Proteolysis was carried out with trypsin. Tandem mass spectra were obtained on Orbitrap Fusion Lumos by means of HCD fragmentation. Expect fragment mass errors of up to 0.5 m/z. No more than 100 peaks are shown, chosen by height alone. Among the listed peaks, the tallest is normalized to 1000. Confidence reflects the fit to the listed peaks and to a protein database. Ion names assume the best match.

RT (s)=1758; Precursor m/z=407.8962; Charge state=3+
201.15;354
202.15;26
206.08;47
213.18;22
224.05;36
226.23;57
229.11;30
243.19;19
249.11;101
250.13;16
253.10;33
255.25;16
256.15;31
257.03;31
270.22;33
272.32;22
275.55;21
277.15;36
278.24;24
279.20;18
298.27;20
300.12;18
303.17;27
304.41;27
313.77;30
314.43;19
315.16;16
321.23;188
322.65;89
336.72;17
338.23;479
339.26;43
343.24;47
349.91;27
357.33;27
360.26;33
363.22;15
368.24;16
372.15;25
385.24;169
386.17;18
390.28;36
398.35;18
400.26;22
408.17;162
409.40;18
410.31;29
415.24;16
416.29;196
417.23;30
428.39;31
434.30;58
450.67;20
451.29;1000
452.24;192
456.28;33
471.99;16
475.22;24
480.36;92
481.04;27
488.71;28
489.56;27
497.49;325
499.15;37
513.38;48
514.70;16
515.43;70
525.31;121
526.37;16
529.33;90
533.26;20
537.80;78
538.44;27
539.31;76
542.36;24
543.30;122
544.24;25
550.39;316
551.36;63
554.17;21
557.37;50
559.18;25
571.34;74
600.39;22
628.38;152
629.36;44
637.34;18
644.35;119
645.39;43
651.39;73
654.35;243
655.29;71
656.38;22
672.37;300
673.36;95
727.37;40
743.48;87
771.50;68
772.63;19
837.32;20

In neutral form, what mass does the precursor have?
From (m/z − 1.00728) × 3 we get 1220.667 Da.

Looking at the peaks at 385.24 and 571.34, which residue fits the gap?
A difference of 186.10 is observed; it matches tryptophan (W), residue mass 186.08.

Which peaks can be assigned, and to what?
a2 (201.15), b2 (229.11), y2-NH3 (321.23), y2 (338.23), b3 (385.24), b3 isotope (386.17), y3 (451.29), y3 isotope (452.24), y7++ (497.49), y4 (550.39), y4 isotope (551.36), b4 (571.34), y5 (651.39), b5-H2O (654.35), b5-H2O isotope (655.29), b5 (672.37), b5 isotope (673.36), b6 (771.50), b6 isotope (772.63)

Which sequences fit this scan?
DIRWTVLYR (confident, 99%)

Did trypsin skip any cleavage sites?
The number of missed sites is 1: after R3.

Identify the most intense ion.
The annotation at m/z 451.29 is y3, which stands for the last 3 residues (LYR), charge 1+.

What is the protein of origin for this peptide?
Large ribosomal subunit protein eL24 (rpl-24, O01868), residues 48 to 56.

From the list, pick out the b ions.
b2, b3, b4, b5 and b6.